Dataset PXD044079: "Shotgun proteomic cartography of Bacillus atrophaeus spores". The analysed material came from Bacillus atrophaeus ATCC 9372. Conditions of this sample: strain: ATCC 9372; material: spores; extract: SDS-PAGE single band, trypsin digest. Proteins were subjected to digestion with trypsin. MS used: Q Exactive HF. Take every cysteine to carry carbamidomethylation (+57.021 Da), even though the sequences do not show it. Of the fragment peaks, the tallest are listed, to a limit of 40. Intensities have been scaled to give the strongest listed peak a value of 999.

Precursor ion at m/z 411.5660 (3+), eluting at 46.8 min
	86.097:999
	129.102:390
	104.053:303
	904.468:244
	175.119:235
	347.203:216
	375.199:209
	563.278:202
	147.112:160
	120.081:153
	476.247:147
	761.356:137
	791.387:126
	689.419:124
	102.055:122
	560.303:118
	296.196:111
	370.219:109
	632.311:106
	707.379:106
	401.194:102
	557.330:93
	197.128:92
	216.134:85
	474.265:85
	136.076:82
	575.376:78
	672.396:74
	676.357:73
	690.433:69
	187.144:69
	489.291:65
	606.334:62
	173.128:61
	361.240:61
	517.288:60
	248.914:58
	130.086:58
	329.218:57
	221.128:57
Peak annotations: [(175.119, "y1"), (347.203, "y3"), (476.247, "y4"), (563.278, "y5"), (676.357, "y6"), (791.387, "y7"), (904.468, "y8"), (560.303, "y10++"), (329.218, "b3"), (557.330, "b5"), (370.219, "b7-H2O++"), (173.128, "a2"), (216.134, "int. SK"), (86.097, "imm L/I"), (102.055, "imm E")]
Peptide call: ISKLDLSETAR
Match confidence: firm
Formula: C52H93N15O19
Calculated monoisotopic mass: 1231.6772 Da
Mass error: -0.8 ppm
Matched intensity: 50%
Backbone bonds with an ion: 8 of 10
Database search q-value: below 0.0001
Protein: RNA helicase (BATR1942_21115, A0ABM5M4F1)
Location: 594-604
Measured neutral mass: 1231.676 Da
Residues the ladder does not order: S2-K3, T9-A10